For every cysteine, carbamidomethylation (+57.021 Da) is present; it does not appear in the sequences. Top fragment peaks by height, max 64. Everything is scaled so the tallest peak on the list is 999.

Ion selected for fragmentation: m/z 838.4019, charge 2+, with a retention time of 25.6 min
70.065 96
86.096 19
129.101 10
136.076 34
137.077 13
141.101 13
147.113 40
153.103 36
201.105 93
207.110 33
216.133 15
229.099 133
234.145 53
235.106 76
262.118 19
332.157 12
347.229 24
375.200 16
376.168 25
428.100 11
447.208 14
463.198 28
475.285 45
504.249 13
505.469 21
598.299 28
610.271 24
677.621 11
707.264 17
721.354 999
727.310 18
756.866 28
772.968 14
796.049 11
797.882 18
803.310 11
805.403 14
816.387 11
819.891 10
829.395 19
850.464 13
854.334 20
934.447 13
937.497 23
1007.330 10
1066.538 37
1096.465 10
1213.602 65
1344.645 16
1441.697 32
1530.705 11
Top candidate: YAPMFESDFIQISK (0.99)
Error: -4.2 ppm; Intensity explained: 86%; Taxon: Equus caballus
Marked peaks: 70.065 immonium P | 86.096 immonium L/I | 129.101 y1-H2O | 136.076 immonium Y | 147.113 y1 | 201.105 int(PM-CO) | 207.110 a2 | 216.133 y2-H2O | 229.099 int(PM) | 234.145 y2 | 235.106 b2 | 332.157 b3 | 347.229 y3 | 376.168 int(PMF) | 447.208 int(APMF) | 463.198 b4 | 475.285 y4 | 598.299 y10-H2O 2+ | 610.271 b5 | 707.264 int(PMFESD) | 721.354 y12 2+ | 756.866 y13 2+ | 829.395 precursor-H2O 2+ | 850.464 y7 | 937.497 y8 | 1066.538 y9 | 1213.602 y10 | 1344.645 y11 | 1441.697 y12

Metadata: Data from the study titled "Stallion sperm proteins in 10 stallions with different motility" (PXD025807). The sample under study is from Equus caballus. The sample: material: spermatozoa; method: reversed-phase UHPLC, positive ESI, Q-TOF, auto MS/MS, label-free. The protease here was trypsin. Tandem mass spectra were obtained by CID.